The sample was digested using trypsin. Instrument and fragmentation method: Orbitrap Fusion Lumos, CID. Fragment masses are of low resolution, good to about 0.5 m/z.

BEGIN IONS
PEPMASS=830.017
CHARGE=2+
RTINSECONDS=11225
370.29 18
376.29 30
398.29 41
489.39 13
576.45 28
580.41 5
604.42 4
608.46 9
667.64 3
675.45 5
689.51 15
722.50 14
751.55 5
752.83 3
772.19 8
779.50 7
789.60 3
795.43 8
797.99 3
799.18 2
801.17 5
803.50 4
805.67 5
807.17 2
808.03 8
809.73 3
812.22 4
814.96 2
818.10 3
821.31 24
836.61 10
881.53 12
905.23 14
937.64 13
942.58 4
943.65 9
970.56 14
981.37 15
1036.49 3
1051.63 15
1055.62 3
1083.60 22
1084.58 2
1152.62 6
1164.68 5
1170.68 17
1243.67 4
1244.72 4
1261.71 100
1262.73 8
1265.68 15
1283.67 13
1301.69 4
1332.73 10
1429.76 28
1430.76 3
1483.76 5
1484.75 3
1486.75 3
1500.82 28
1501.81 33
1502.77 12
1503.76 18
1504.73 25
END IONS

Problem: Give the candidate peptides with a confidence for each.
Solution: [TMT6plex]-PAPLNTFLSIK[TMT6plex]
Conf.: very strong

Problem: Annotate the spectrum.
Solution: 1261.71 = y9, 398.29 = b2, 376.29 = y1, 576.45 = y3, 821.31 = p-H2O^2, 1083.60 = b8, 370.29 = a2, 1170.68 = b9, 1051.63 = y7, 689.51 = y4, 1265.68 = b10-H2O, 970.56 = b7, 722.50 = b5, 937.64 = y6, 489.39 = y2, 1283.67 = b10, 1332.73 = y10, 836.61 = y5, 608.46 = b4, 1262.73 = y9+i, 1152.62 = b9-H2O, 580.41 = a4, 1164.68 = y8, 1244.72 = y9-NH3, 942.58 = a7, 1055.62 = a8, 1084.58 = b8+i

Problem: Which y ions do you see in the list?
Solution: y1, y2, y3, y4, y5, y6, y7, y8, y9 and y10.

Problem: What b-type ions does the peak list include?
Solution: b2, b4, b5, b7, b8, b9 and b10.

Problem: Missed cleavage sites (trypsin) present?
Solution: No missed sites.

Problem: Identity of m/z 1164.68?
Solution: The peak at m/z 1164.68 is assigned to y8, which represents the last 8 residues (LNTFLSIK), charge 1+.